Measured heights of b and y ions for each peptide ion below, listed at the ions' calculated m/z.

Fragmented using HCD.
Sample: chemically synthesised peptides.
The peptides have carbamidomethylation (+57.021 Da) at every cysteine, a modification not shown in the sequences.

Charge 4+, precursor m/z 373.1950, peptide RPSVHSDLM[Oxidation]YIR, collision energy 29
175.119 / 140 = y1
254.161 / 30 = b2
288.203 / 180 = y2
289.164 / 90 = b5²⁺
332.680 / 40 = b6²⁺
341.193 / 60 = b3
390.193 / 1000 = b7²⁺
440.262 / 110 = b4
446.735 / 220 = b8²⁺
451.266 / 410 = y3
520.253 / 30 = b9²⁺
577.320 / 30 = b5
598.302 / 10 = y4
779.379 / 50 = b7

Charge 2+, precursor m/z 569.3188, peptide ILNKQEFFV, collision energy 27
118.086 / 220 = y1
227.175 / 410 = b2
265.155 / 610 = y2
341.218 / 60 = b3
363.711 / 30 = b6²⁺
412.223 / 50 = y3
437.245 / 220 = b7²⁺
469.313 / 40 = b4
510.779 / 100 = b8²⁺
512.777 / 80 = y8²⁺
597.372 / 50 = b5
669.324 / 30 = y5
726.414 / 310 = b6
797.419 / 80 = y6
873.483 / 1000 = b7
911.462 / 910 = y7
1020.551 / 290 = b8
1024.546 / 230 = y8

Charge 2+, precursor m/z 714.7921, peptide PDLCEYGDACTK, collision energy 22
213.087 / 1000 = b2
326.171 / 750 = b3
479.228 / 500 = y4
486.202 / 500 = b4
615.244 / 500 = b5
651.277 / 1000 = y6
778.308 / 500 = b6
814.340 / 1000 = y7
943.383 / 750 = y8
950.356 / 250 = b8
1103.413 / 1000 = y9
1216.497 / 500 = y10
1331.524 / 250 = y11

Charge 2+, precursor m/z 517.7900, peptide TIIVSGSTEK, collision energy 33
147.113 / 170 = y1
215.139 / 620 = b2
276.155 / 90 = y2
328.223 / 110 = b3
377.203 / 100 = y3
464.235 / 60 = y4
521.257 / 190 = y5
608.289 / 790 = y6
707.357 / 650 = y7
820.441 / 1000 = y8

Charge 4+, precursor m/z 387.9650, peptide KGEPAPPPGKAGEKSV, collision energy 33
118.086 / 50 = y1
186.124 / 80 = b2
205.118 / 150 = y2
242.132 / 10 = b5²⁺
315.166 / 500 = b3
323.850 / 80 = y10³⁺
333.213 / 60 = y3
356.201 / 170 = y11³⁺
359.708 / 30 = y7²⁺
363.201 / 10 = b12³⁺
387.711 / 30 = b8²⁺
388.219 / 60 = y8²⁺
412.219 / 550 = b4
436.745 / 640 = y9²⁺
483.256 / 1000 = b5
485.272 / 900 = y10²⁺
519.277 / 50 = y5
533.798 / 170 = y11²⁺
580.309 / 40 = b6
590.314 / 70 = y6
718.409 / 30 = y7
775.431 / 80 = y8
872.484 / 230 = y9
969.536 / 50 = y10

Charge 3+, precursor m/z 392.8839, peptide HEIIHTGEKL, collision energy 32
132.102 / 350 = y1
260.197 / 260 = y2
267.109 / 910 = b2
315.672 / 290 = b5²⁺
342.687 / 60 = y6²⁺
366.195 / 160 = b6²⁺
380.193 / 1000 = b3
389.239 / 40 = y3
394.706 / 150 = b7²⁺
446.261 / 130 = y4
459.227 / 210 = b8²⁺
493.277 / 780 = b4
523.275 / 130 = b9²⁺
547.309 / 190 = y5
630.336 / 100 = b5
684.367 / 130 = y6
788.405 / 20 = b7
797.452 / 90 = y7
917.448 / 30 = b8

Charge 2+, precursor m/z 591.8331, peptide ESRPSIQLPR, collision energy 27
175.119 / 50 = y1
272.172 / 50 = y2
373.183 / 150 = b3
385.256 / 20 = y3
399.709 / 10 = b7²⁺
405.745 / 50 = y7²⁺
456.251 / 10 = b8²⁺
483.796 / 20 = y8²⁺
513.314 / 20 = y4
527.312 / 1000 = y9²⁺
626.398 / 10 = y5
798.410 / 40 = b7
810.483 / 260 = y7
911.495 / 100 = b8
1008.547 / 30 = b9